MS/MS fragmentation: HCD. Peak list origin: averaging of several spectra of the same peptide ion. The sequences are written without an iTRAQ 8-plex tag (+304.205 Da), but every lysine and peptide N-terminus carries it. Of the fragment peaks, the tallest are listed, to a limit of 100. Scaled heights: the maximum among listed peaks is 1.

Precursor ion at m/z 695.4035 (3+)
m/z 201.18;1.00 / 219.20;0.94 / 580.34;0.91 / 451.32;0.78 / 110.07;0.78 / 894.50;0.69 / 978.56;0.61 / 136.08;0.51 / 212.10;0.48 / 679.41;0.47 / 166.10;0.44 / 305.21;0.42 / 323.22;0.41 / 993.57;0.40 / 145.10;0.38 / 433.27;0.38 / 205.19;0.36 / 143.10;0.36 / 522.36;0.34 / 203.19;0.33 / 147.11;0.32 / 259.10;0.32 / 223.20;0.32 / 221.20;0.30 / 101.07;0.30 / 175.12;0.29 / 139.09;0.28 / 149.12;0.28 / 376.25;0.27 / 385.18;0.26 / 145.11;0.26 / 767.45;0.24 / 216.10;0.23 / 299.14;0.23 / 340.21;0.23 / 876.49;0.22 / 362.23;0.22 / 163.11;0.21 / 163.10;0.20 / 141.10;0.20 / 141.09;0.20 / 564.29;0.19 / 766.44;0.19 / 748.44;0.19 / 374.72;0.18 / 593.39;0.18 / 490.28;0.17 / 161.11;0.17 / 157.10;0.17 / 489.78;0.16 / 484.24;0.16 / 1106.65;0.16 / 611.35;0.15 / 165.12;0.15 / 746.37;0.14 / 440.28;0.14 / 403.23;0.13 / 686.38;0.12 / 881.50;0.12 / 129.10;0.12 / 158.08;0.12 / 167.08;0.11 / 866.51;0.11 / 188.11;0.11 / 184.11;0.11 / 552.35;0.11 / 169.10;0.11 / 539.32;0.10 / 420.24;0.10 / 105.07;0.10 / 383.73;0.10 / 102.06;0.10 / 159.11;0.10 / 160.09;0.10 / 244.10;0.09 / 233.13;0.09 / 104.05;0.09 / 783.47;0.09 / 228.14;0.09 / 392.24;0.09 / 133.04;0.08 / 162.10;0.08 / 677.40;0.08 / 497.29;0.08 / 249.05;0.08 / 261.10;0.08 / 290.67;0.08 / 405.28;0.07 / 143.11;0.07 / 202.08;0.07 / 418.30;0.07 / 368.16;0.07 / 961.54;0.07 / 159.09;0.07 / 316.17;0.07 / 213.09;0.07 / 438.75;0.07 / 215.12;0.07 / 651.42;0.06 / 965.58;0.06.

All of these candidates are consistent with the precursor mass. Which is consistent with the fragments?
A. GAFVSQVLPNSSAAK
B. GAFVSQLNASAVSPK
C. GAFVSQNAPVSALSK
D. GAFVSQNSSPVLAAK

Choice A, GAFVSQVLPNSSAAK. Matched b and y ions stand at 15 for A, 8 for B, 8 for C and 9 for D.

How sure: 99%
Matched peaks:
b3: 580.34
y1: 451.32
b6: 894.50
y7: 978.56
b4: 679.41
cleaved tag: 305.21
b7: 993.57
b2: 433.27
y2: 522.36
immonium Q: 101.07
y5: 767.45
int(PNS): 299.14
b6-H2O: 876.49
b1: 362.23
b5: 766.44
b5-H2O: 748.44
y3: 593.39
y7^2 13C: 490.28
y7^2: 489.78
b8: 1106.65
y6: 881.50
a6: 866.51
a3: 552.35
a2: 405.28
y7-NH3: 961.54
a4: 651.42
a7: 965.58